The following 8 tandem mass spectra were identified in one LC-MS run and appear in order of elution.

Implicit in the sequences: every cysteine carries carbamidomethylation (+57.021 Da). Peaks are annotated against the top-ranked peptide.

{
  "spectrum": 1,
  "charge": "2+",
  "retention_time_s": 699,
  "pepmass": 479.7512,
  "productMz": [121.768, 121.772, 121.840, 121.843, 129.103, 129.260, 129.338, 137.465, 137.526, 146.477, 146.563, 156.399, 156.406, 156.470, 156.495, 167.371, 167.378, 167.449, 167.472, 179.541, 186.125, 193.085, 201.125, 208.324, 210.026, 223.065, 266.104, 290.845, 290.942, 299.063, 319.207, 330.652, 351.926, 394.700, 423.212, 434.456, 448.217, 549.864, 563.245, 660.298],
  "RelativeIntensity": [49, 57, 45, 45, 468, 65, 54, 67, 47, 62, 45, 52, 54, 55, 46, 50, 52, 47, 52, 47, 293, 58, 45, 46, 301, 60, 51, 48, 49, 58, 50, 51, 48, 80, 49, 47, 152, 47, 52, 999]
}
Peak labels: y4 448.217 | y5 563.245 | y6 660.298 | y6^2 330.652 | y7^2 394.700 | y8^2 423.212
Possible sequences: {"LGKPDESGR": "99%"}
Modified residues: none | Molecular formula: C39H67N13O15 | Calculated mass: 957.4880 Da | Precursor mass error: -0.1 ppm | Share of listed intensity explained: 34% | Bond coverage: 5 of 8 | Protein match: Putative NAD(P) oxidoreductase, FAD-containing subunit (KsCSTR_29670, Q1Q5P1) | Residues: 328-336 | Observed mass: 957.488 Da

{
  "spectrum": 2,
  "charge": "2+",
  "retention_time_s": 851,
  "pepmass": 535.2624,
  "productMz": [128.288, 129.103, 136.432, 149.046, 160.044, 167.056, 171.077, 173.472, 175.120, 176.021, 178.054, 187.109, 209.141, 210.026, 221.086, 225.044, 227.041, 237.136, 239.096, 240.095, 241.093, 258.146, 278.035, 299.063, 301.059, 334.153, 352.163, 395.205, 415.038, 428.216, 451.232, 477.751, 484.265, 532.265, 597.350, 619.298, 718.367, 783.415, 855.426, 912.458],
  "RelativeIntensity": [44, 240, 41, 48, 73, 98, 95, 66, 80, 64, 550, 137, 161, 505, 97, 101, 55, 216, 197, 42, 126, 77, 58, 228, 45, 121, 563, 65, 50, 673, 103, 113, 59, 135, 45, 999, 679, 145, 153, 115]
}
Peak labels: y1 175.120 | y3 395.205 | y4 532.265 | y5 619.298 | y6 718.367 | y7 855.426 | y7^2 428.216 | y8^2 477.751 | b3 352.163 | b4 451.232 | b3-H2O 334.153 | a2 187.109 | internal VH-CO 209.141 | internal VH 237.136
Possible sequences: {"DVHVSHYGR": "99%"}
Modified residues: none | Molecular formula: C46H68N16O14 | Calculated mass: 1068.5101 Da | Precursor mass error: +0.1 ppm | Share of listed intensity explained: 56% | Bond coverage: 7 of 8 | Protein match: DNA-directed RNA polymerase subunit beta (rpoB, Q1Q128) | Residues: 481-489 | Observed mass: 1068.510 Da

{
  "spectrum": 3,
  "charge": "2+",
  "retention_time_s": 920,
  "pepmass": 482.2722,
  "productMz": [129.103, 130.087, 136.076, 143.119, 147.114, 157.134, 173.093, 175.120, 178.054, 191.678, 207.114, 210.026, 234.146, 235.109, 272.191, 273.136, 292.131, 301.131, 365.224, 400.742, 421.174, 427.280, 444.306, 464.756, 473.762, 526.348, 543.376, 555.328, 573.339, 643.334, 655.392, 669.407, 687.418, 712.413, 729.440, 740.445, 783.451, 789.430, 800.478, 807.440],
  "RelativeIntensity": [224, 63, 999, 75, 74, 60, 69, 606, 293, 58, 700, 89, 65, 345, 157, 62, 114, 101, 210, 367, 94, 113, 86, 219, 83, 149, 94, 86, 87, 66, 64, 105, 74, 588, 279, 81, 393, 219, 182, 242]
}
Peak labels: y1 175.120 | y3 444.306 | y4 543.376 | y4^2 272.191 | y6 729.440 | y6^2 365.224 | y7 800.478 | y7^2 400.742 | b2 235.109 | b3 292.131 | b4 421.174 | b7 789.430 | y3-NH3 427.280 | y4-NH3 526.348 | y5-NH3 655.392 | y6-NH3 712.413 | y7-NH3 783.451 | a2 207.114 | precursor-NH3^2 473.762 | imm. Y 136.076
Possible sequences: {"YAGEVIRR": "99%"}
Modified residues: none | Molecular formula: C42H70N14O12 | Calculated mass: 962.5298 Da | Precursor mass error: +0.1 ppm | Share of listed intensity explained: 73% | Bond coverage: 6 of 7 | Protein match: Large ribosomal subunit protein uL6 (rplF, Q1Q161) | Residues: 169-176 | Observed mass: 962.530 Da

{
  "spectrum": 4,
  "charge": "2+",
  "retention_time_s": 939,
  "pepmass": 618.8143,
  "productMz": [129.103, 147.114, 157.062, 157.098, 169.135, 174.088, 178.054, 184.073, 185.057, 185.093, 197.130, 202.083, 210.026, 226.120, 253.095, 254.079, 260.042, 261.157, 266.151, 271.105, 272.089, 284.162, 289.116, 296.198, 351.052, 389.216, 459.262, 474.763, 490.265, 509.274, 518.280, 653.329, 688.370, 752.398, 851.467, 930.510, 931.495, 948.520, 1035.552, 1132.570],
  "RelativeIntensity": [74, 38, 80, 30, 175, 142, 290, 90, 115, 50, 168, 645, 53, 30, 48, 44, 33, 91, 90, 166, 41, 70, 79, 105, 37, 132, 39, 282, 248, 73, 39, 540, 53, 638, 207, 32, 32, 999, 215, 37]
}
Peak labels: y1 147.114 | y2 261.157 | y4 389.216 | y5 490.265 | y6 653.329 | y7 752.398 | y8 851.467 | y9 948.520 | y9^2 474.763 | y10 1035.552 | y10^2 518.280 | b2 202.083 | b3 289.116 | y1-H2O 129.103 | y9-H2O 930.510 | y9-NH3 931.495 | y10-H2O^2 509.274 | b2-H2O 184.073 | b2-NH3 185.057 | b3-H2O 271.105 | b3-NH3 272.089 | a2 174.088 | internal SP-CO 157.098 | internal PV-CO 169.135 | internal SP 185.093 | internal PV 197.130 | internal SPV-H2O 266.151 | internal SPV 284.162 | internal PVV 296.198 | internal PVVY 459.262
Possible sequences: {"NSSPVVYTGANK": "99%"}
Modified residues: none | Molecular formula: C53H85N15O19 | Calculated mass: 1235.6146 Da | Precursor mass error: -0.5 ppm | Share of listed intensity explained: 89% | Bond coverage: 9 of 11 | Protein match: Putative cytochrome c (CII) (cyt_C2, Q1PZB6) | Residues: 89-100 | Observed mass: 1235.614 Da

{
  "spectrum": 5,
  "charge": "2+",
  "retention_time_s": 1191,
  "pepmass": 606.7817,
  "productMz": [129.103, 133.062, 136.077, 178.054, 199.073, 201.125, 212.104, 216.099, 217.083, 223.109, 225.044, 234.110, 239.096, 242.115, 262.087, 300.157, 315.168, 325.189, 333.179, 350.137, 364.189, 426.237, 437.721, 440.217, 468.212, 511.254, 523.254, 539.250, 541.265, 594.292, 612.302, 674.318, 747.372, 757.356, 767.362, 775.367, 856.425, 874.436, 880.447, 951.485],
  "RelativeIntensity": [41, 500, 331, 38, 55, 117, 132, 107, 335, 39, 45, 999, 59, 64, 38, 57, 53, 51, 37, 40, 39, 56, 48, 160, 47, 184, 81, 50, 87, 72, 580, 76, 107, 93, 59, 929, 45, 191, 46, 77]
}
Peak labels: y7 767.362 | y8 880.447 | y9 951.485 | b2 262.087 | y1-H2O 129.103
Possible sequences: {"TCALAESDAFK": "90%"}
Modified residues: only the fixed ones | Molecular formula: C51H81N13O19S | Calculated mass: 1211.5492 Da | Precursor mass error: -0.3 ppm | Share of listed intensity explained: 4% | Bond coverage: 3 of 10 | Protein match: Lipoprotein (KsCSTR_17730, Q1Q278) | Residues: 83-93 | Observed mass: 1211.549 Da

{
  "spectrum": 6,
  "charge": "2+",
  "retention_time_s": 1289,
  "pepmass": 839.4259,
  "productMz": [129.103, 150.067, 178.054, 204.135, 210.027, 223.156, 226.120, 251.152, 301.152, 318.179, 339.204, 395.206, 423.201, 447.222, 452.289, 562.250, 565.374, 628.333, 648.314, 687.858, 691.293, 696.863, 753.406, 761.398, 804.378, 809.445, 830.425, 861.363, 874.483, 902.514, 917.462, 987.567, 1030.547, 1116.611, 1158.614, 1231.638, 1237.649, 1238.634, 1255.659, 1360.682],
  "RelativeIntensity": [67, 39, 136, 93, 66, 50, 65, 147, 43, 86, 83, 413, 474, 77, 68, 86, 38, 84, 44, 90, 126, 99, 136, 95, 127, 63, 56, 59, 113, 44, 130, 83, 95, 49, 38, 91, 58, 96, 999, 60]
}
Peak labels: y2 204.135 | y3 318.179 | y4 447.222 | y5 562.250 | y6 691.293 | y7 804.378 | y8 917.462 | y9 1030.547 | y10 1158.614 | y11 1255.659 | y11^2 628.333 | y12^2 696.863 | y13^2 753.406 | b4 423.201 | b6 648.314 | b7 761.398 | b8 874.483 | b9 987.567 | b10 1116.611 | b11 1231.638 | b12 1360.682 | y1-H2O 129.103 | y3-NH3 301.152 | y11-H2O 1237.649 | y11-NH3 1238.634 | y12-H2O^2 687.858 | a4 395.206 | precursor-H2O^2 830.425 | internal LH-CO 223.156 | internal PQ 226.120 | internal LH 251.152 | internal PQI 339.204 | internal PQII 452.289 | internal PQIII 565.374
Possible sequences: {"GDLHPQIIIEDENGK": "99%"}
Modified residues: none | Molecular formula: C72H116N20O26 | Calculated mass: 1676.8370 Da | Precursor mass error: +0.2 ppm | Share of listed intensity explained: 92% | Bond coverage: 12 of 14 | Protein match: DNA-directed RNA polymerase subunit beta' (rpoC, Q1Q127) | Residues: 1056-1070 | Observed mass: 1676.837 Da

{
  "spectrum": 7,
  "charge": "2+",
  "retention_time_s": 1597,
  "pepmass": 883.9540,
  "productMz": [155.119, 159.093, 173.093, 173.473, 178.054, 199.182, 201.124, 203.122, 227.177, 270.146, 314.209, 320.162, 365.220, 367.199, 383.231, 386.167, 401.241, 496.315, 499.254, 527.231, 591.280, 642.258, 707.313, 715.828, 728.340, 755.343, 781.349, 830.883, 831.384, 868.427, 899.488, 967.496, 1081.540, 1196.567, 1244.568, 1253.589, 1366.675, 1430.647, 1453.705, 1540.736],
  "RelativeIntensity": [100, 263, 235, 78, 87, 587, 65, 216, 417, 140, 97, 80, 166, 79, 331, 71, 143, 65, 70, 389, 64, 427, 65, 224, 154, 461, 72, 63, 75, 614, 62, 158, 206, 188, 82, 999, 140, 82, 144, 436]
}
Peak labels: y3 367.199 | y4 527.231 | y5 642.258 | y6 755.343 | y7 868.427 | y8 967.496 | y9 1081.540 | y10 1196.567 | y11 1253.589 | y12 1366.675 | y13 1453.705 | y14 1540.736 | b2 227.177 | b3 314.209 | b4 401.241 | b9 899.488 | b4-H2O 383.231 | b5-H2O 496.315 | a2 199.182 | internal IS 201.124 | internal GDNV 386.167
Possible sequences: {"IISSIGDNVIIDCGYK": "99%"}
Modified residues: only the fixed ones | Molecular formula: C77H127N19O26S | Calculated mass: 1765.8920 Da | Precursor mass error: +0.8 ppm | Share of listed intensity explained: 72% | Bond coverage: 12 of 15 | Observed mass: 1765.893 Da

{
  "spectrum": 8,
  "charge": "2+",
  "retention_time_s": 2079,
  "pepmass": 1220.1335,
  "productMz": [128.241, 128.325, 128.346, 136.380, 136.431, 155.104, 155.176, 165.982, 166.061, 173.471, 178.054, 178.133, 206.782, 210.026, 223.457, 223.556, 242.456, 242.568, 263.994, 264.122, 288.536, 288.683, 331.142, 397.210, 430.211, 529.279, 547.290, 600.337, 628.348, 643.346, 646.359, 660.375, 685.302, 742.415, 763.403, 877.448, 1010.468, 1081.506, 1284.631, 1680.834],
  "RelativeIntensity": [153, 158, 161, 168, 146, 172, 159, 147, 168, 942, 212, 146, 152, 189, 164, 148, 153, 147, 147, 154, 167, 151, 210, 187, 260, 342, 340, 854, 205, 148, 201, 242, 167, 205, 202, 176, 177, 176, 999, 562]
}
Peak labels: y5 600.337 | y6 763.403 | y7 877.448 | y10 1284.631 | y14 1680.834 | b5 547.290 | b6 646.359 | b5-H2O 529.279 | b6-H2O 628.348 | b7-NH3 742.415 | internal LPEG 397.210 | internal PFYNY 685.302
Possible sequences: {"VVFNSVLPEGIPFYNYPLDQK": "90%"}
Modified residues: none | Molecular formula: C117H171N25O32 | Calculated mass: 2438.2522 Da | Precursor mass error: +0.1 ppm | Share of listed intensity explained: 45% | Bond coverage: 7 of 20 | Protein match: DNA-directed RNA polymerase subunit beta' (rpoC, Q1Q127) | Residues: 576-596 | Observed mass: 2438.252 Da

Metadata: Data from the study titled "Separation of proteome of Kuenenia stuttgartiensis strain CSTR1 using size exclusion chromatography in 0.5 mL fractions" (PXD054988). This one is from Candidatus Kuenenia stuttgartensis. Conditions of this sample: run type: fraction series; strain: CSTR1; material: cell extract; extract: size exclusion fraction F3 (0.5 mL); fraction: F3. For digestion, trypsin was used. How were the spectra acquired? On Orbitrap Fusion, using HCD.